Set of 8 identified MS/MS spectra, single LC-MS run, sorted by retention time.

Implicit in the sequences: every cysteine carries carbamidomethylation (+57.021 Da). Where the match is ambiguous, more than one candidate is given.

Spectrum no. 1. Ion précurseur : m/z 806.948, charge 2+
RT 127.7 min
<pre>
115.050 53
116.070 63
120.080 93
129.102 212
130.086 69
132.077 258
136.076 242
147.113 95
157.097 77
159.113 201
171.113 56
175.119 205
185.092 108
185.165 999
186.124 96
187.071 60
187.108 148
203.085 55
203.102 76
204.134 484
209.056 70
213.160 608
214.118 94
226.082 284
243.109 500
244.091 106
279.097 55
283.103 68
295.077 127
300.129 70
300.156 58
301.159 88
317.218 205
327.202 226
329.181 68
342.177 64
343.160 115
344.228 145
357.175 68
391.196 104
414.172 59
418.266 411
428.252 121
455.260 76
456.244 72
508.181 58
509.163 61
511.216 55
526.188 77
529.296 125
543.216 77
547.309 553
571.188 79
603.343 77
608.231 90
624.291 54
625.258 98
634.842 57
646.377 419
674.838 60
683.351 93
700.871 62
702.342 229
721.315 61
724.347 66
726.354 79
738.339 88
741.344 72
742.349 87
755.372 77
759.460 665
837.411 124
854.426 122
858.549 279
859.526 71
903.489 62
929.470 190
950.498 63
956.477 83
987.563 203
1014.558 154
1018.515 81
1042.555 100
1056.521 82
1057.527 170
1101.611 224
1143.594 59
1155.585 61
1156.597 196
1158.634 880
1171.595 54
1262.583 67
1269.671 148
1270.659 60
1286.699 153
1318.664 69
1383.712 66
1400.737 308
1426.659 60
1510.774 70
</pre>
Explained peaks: 147.113: y1; 204.134: y2; 317.218: y3; 418.266: y4; 547.309: y5; 646.377: y6; 759.460: y7; 987.563: y9; 1101.611: y10; 1158.634: y11; 1286.699: y12; 1400.737: y13; 700.871: y13(2+); 213.160: b2; 327.202: b3; 455.260: b4; 755.372: b7; 129.102: y1-H2O; 130.086: y1-NH3; 186.124: y2-H2O; 187.108: y2-NH3; 529.296: y5-H2O; 1269.671: y12-NH3; 634.842: y12-H2O(2+); 1383.712: y13-NH3; 738.339: b7-NH3; 837.411: b8-NH3; 950.498: b9-NH3; 185.165: a2; 171.113: int LG; 214.118: int VN; 226.082: int NE-H2O; 243.109: int NQ; 244.091: int NE; 300.129: int NQG; 342.177: int VNQ; 343.160: int NEV; 414.172: int NQGN; 456.244: int NEVL
ID: IVNQGNEVLVETLGK (99%)
Mods: none
Monoisotopic mass: 1611.8832 Da
Share of listed intensity explained: 61%
Order not fixed by the main ion series: I1-V2

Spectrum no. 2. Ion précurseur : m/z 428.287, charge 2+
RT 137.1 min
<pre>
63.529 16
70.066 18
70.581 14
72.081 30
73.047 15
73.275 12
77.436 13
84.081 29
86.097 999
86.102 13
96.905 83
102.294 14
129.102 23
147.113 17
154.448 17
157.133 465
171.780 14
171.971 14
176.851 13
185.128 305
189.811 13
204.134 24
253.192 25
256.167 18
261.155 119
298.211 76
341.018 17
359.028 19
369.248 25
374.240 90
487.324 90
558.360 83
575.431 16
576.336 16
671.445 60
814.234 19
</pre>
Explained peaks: 147.113: y1; 204.134: y2; 261.155: y3; 374.240: y4; 487.324: y5; 558.360: y6; 671.445: y7; 185.128: b2; 298.211: b3; 369.248: b4; 129.102: y1-H2O; 157.133: a2; 256.167: int ALA; 84.081: immonium K-NH3; 86.097: immonium L/I
ID: LALALLGGK (99%)
Mods: none
Monoisotopic mass: 854.5589 Da
Share of listed intensity explained: 85%
Order not fixed by the main ion series: L1-A2

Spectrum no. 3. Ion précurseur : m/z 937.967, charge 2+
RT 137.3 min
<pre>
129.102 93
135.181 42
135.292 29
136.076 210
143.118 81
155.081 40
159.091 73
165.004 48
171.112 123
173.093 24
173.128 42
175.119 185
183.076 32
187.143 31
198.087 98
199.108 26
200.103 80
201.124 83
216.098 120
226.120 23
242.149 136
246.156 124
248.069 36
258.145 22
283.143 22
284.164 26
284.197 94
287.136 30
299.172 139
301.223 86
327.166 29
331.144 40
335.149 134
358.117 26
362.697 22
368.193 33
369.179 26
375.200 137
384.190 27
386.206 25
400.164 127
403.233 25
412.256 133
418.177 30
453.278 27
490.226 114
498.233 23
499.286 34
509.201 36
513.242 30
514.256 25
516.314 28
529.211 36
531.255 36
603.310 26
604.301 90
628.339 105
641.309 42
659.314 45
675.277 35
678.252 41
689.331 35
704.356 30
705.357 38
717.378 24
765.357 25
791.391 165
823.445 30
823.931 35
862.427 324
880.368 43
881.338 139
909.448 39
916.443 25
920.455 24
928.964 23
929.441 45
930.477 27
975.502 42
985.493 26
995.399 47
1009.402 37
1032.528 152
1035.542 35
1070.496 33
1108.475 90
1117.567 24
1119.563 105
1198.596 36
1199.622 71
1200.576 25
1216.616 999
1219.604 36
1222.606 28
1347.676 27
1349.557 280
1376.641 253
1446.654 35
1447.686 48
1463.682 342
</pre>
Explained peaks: 175.119: y1; 246.156: y2; 375.200: y3; 490.226: y4; 603.310: y5; 704.356: y6; 791.391: y7; 862.427: y8; 975.502: y9; 1032.528: y10; 1119.563: y11; 1216.616: y12; 1376.641: y13; 1463.682: y14; 171.112: b2; 284.197: b3; 412.256: b4; 499.286: b5; 659.314: b6; 1198.596: y12-H2O; 1446.654: y14-NH3; 641.309: b6-H2O; 143.118: a2; 928.964: precursor-H2O(2+); 929.441: precursor-NH3(2+); 198.087: int QS-H2O; 216.098: int QS; 242.149: int LQ; 248.069: int SC; 258.145: int SGI; 299.172: int GLQ; 386.206: int GLQS
ID: IGLQSCPSGIASTLDEAR (99%)
Mods: only the fixed ones
Monoisotopic mass: 1873.9204 Da
Share of listed intensity explained: 56%
Order not fixed by the main ion series: I1-G2

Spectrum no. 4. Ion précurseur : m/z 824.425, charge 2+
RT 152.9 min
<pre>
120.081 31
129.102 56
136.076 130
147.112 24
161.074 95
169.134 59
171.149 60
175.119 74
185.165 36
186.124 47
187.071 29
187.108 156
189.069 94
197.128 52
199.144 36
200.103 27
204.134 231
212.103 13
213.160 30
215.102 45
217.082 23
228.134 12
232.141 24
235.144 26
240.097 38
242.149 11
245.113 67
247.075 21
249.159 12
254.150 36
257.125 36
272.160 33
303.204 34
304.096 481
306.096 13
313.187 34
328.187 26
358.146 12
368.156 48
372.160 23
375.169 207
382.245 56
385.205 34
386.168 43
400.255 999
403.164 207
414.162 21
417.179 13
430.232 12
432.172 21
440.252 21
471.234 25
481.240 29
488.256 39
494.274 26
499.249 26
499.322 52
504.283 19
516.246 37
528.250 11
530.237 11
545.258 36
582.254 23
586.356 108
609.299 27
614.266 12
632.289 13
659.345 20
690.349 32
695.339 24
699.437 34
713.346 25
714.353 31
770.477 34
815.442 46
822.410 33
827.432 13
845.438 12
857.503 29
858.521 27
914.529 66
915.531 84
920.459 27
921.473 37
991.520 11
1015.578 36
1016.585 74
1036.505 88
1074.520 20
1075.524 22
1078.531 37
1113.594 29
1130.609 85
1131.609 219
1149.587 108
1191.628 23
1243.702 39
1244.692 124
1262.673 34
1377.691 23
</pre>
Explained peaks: 175.119: y1; 232.141: y2; 494.274: y4; 609.299: y5; 822.410: y7; 921.473: y8; 1036.505: y9; 1149.587: y10; 1262.673: y11; 187.071: b2; 386.168: b4; 499.249: b5; 690.349: y6-H2O; 240.097: b3-H2O; 368.156: b4-H2O; 481.240: b5-H2O; 136.076: immonium Y
ID: EGAQILDVNVDYVGR (90%)
Mods: none
Monoisotopic mass: 1646.8264 Da
Share of listed intensity explained: 14%
Order not fixed by the main ion series: E1-G2, A3-Q4, N9-V10, Y12-V13

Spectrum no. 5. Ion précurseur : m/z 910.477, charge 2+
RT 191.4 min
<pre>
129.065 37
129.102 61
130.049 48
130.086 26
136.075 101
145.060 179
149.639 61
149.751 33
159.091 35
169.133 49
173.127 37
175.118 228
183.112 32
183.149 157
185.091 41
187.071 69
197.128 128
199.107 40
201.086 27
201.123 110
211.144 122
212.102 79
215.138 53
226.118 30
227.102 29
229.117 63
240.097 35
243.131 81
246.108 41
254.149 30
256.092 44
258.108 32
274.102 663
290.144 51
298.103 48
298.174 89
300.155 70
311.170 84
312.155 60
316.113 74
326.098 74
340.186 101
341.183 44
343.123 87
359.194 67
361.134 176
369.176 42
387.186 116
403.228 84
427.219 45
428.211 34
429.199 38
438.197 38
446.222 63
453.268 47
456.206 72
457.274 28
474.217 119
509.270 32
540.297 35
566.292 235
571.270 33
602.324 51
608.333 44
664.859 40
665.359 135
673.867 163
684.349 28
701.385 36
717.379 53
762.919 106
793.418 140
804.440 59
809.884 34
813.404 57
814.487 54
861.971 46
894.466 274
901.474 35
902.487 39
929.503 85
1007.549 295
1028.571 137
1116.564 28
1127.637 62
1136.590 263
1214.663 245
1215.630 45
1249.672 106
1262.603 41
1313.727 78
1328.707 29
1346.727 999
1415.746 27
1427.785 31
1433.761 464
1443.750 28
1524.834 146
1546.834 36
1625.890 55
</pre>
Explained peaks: 175.118: y1; 290.144: y2; 403.228: y3; 566.292: y4; 665.359: y5; 793.418: y6; 894.466: y7; 1007.549: y8; 1136.590: y9; 1249.672: y10; 1346.727: y11; 673.867: y11(2+); 1433.761: y12; 717.379: y12(2+); 1546.834: y13; 274.102: b3; 387.186: b4; 474.217: b5; 571.270: b6; 684.349: b7; 813.404: b8; 1328.707: y11-H2O; 664.859: y11-H2O(2+); 1415.746: y12-H2O; 256.092: b3-H2O; 369.176: b4-H2O; 456.206: b5-H2O; 246.108: a3; 359.194: a4; 446.222: a5; 901.474: precursor-H2O(2+); 173.127: int IS-CO; 183.112: int IS-H2O; 183.149: int PL-CO; 185.091: int SP; 197.128: int LT-H2O; 201.123: int IS; 211.144: int PL; 215.138: int LT; 229.117: int DI; 243.131: int LE; 298.174: int ISP; 340.186: int PLE; 427.219: int SPLE; 453.268: int PLEL; 136.075: immonium Y
ID: TGDISPLELTQVYLDR (99%)
Mods: none
Monoisotopic mass: 1818.9363 Da
Share of listed intensity explained: 66%
Order not fixed by the main ion series: T1-D3

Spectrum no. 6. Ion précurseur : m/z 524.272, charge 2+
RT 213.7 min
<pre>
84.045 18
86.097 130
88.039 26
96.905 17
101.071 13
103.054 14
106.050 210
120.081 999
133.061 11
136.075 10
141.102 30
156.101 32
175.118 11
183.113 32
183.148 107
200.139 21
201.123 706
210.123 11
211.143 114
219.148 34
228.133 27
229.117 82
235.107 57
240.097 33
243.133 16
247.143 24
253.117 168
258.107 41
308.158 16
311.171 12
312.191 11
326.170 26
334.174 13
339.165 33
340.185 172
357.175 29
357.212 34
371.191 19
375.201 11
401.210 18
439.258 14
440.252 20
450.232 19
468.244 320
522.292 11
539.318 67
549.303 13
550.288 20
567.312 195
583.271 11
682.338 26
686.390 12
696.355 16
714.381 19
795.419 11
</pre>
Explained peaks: 106.050: y1; 253.117: y2; 229.117: b2; 326.170: b3; 439.258: b4; 696.355: b6; 795.419: b7; 235.107: y2-H2O; 334.174: y3-H2O; 308.158: b3-H2O; 550.288: b5-H2O; 88.039: a1; 201.123: a2; 183.148: int IP-CO; 200.139: int QV-CO; 211.143: int IP; 219.148: int VF-CO; 228.133: int QV; 240.097: int EQ-H2O; 243.133: int LE; 247.143: int VF; 258.107: int EQ; 339.165: int EQV-H2O; 340.185: int PLE; 357.175: int EQV; 371.191: int LEQ; 375.201: int QVF; 468.244: int PLEQ; 567.312: int PLEQV; 714.381: int PLEQVF; 84.045: immonium E-H2O; 86.097: immonium L/I; 101.071: immonium Q; 120.081: immonium F
ID: DIPLEQVFS (98%)
Mods: none
Monoisotopic mass: 1046.5284 Da
Share of listed intensity explained: 90%
Order not fixed by the main ion series: D1-I2, E5-Q6

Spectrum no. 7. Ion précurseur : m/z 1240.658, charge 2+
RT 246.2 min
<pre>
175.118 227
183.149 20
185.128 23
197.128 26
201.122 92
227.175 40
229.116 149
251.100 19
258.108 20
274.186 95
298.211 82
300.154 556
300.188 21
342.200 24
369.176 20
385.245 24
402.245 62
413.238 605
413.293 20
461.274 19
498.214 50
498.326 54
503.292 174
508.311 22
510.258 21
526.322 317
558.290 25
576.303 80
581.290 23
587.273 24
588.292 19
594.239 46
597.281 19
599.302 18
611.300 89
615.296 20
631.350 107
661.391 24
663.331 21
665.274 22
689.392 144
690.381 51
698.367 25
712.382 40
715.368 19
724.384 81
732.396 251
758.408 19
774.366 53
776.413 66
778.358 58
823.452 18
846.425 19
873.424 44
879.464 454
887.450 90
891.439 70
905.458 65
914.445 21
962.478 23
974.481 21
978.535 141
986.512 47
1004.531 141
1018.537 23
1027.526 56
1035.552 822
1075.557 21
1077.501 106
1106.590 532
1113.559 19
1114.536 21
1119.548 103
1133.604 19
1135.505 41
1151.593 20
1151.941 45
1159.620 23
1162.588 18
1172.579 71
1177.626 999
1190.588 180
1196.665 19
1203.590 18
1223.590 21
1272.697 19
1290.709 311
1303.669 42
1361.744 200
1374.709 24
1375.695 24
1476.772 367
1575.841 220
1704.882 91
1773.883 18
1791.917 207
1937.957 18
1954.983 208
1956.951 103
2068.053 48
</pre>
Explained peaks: 175.118: y1; 274.186: y2; 402.245: y3; 503.292: y4; 631.350: y5; 732.396: y6; 879.464: y7; 978.535: y8; 1035.552: y9; 1106.590: y10; 1177.626: y11; 1290.709: y12; 1361.744: y13; 1476.772: y14; 1575.841: y15; 1704.882: y16; 1791.917: y17; 1954.983: y18; 2068.053: y19; 229.116: b2; 300.154: b3; 413.238: b4; 526.322: b5; 776.413: b7; 905.458: b8; 1004.531: b9; 1119.548: b10; 1190.588: b11; 1303.669: b12; 1374.709: b13; 715.368: y6-NH3; 1159.620: y11-H2O; 1272.697: y12-H2O; 1937.957: y18-NH3; 508.311: b5-H2O; 758.408: b7-H2O; 887.450: b8-H2O; 986.512: b9-H2O; 1172.579: b11-H2O; 201.122: a2; 385.245: a4; 498.326: a5; 1162.588: a11; 185.128: int LA; 227.175: int LI; 251.100: int YS; 298.211: int LAL; 461.274: int ALIY
ID: DLALIYSEVDAIAAGVFTQTQVR (99%)
Mods: none
Monoisotopic mass: 2479.2959 Da
Share of listed intensity explained: 82%
Order not fixed by the main ion series: D1-L2

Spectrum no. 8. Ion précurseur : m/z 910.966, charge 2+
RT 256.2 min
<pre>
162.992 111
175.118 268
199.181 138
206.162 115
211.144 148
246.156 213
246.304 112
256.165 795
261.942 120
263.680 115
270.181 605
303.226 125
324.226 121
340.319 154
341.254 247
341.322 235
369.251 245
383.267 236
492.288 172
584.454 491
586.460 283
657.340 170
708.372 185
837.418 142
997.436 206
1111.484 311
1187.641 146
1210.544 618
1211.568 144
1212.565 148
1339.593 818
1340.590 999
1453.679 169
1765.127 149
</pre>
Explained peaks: 175.118: y1; 246.156: y2; 492.288: y4; 708.372: y6; 837.418: y7; 997.436: y8; 1111.484: y9; 1210.544: y10; 1339.593: y11; 270.181: b3; 383.267: b4; 369.251: int GVLV; 1340.590: y11 isotope
ID: IGVLVEVNCETDFVAR (99%)
Mods: only the fixed ones
Monoisotopic mass: 1819.9138 Da
Share of listed intensity explained: 54%
Order not fixed by the main ion series: I1-V3, T11-D12, F13-V14

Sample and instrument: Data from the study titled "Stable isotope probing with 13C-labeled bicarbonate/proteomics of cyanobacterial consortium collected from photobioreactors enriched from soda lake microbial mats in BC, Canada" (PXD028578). Cell pellets lysed in SDT buffer with bead beating and heating; FASP tryptic digestion; nanoLC on 50 cm PepMap C18 column, 260 min gradient, Q Exactive Plus Orbitrap; 13C/12C of peptides by Calis-p. The sample: organism: cyanobacterial consortium (Candidatus Phormidium alkaliphilum with heterotrophic bacteria); material: cell pellet; treatment: 13C-bicarbonate (2% 13C); setting: stirred photobioreactor, 16:8 h light:dark. Digestion of the proteins employed trypsin. For these spectra the fragmentation method was HCD.